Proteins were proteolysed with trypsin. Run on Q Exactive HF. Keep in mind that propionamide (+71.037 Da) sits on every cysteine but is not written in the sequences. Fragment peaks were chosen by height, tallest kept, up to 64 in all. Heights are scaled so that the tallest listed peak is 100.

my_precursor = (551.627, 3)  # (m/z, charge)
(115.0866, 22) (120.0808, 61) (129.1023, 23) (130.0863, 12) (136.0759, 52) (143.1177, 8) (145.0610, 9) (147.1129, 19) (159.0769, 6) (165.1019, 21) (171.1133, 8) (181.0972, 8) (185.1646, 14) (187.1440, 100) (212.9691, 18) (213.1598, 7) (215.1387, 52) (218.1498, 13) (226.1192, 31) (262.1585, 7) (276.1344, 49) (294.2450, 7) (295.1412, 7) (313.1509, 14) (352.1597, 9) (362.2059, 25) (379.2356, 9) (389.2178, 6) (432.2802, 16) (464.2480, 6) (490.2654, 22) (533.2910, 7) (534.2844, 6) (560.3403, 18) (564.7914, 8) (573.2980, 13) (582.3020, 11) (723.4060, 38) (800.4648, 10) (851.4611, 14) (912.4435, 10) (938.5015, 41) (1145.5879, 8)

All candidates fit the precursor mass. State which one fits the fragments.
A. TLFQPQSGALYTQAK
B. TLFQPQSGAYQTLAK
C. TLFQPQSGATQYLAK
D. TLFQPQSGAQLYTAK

Candidate B, TLFQPQSGAYQTLAK. Matched b and y ions per candidate: 9 for A, 11 for B, 9 for C and 9 for D.

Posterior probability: 0.99
Peak assignments: 147.1129 (y1), 218.1498 (y2), 432.2802 (y4), 560.3403 (y5), 723.4060 (y6), 851.4611 (y8), 938.5015 (y9), 582.3020 (y11^2), 215.1387 (b2), 362.2059 (b3), 490.2654 (b4), 129.1023 (y1-H2O), 130.0863 (y1-NH3), 1145.5879 (y11-H2O), 573.2980 (y11-H2O^2), 187.1440 (a2), 145.0610 (SG internal), 226.1192 (QP internal), 276.1344 (FQ internal), 295.1412 (PQS-H2O internal), 313.1509 (PQS internal), 389.2178 (LFQ internal), 120.0808 (imm F), 136.0759 (imm Y)